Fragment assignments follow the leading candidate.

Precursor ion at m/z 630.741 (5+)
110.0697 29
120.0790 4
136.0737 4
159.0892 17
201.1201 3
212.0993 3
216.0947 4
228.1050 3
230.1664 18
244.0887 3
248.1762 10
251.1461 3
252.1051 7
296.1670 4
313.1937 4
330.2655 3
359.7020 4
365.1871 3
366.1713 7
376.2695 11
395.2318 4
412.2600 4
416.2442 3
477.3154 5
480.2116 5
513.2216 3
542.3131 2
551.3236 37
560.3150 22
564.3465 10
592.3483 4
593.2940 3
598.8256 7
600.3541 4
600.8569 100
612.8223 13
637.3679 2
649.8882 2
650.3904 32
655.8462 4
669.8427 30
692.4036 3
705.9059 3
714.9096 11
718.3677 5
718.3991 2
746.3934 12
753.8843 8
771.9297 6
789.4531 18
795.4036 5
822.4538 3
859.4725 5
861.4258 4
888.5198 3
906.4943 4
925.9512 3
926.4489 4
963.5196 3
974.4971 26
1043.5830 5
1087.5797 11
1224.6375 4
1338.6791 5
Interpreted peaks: 110.0697 (immonium H), 159.0892 (immonium W), 212.0993 (internal-NP), 216.0947 (internal-TN), 230.1664 (cleaved tag), 244.0887 (internal-NE), 251.1461 (internal-IH), 252.1051 (internal-HN), 313.1937 (internal-VGR), 365.1871 (b4-NH3++), 366.1713 (internal-DIH), 376.2695 (y1), 395.2318 (y5++), 412.2600 (internal-VVGR), 477.3154 (y2), 480.2116 (internal-DIHN), 513.2216 (internal-PATNE), 551.3236 (y8++), 560.3150 (b3), 564.3465 (y3), 592.3483 (y9-NH3++), 600.8569 (y9++), 612.8223 (b8++), 650.3904 (y10++), 669.8427 (b9++), 692.4036 (y4), 705.9059 (y11-H2O++), 714.9096 (y11++), 718.3677 (b10++), 718.3991 (a4), 746.3934 (b4), 753.8843 (b11++), 771.9297 (y12++), 789.4531 (y5), 795.4036 (b12-H2O++), 822.4538 (y13++), 859.4725 (b5), 861.4258 (b13++), 888.5198 (y6), 906.4943 (y15++), 925.9512 (b14++), 926.4489 (b14++ M+1), 963.5196 (y16++), 974.4971 (b6), 1087.5797 (b7), 1224.6375 (b8), 1338.6791 (b9)
Shortlist:
- SDK[TMT6plex]WIDIHNPATNEVVGRVPQSTK[TMT6plex] (almost certain, 99%)
Molecular formula: C133[13C]8H227N37[15N]2O42
Monoisotopic mass: 3148.7035 Da
Share of listed intensity explained: 89%
Protein: Methylmalonate-semialdehyde/malonate-semialdehyde dehydrogenase [acylating], mitochondrial (Aldh6a1, Q9EQ20)
Residues: 53-76
Organism: Mus musculus
Residues whose order the peaks leave open: S1-K3, G17-R18

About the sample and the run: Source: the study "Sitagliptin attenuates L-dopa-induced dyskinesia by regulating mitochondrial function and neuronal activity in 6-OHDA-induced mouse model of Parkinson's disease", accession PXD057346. The origin of the sample is Mus musculus. Sample details: run type: fraction series; material: striatum; mixed conditions: vehicle + L-dopa and sitagliptin + L-dopa; fraction: fraction 03. The sample was digested using trypsin. Acquisition: HCD on Orbitrap Exploris 240.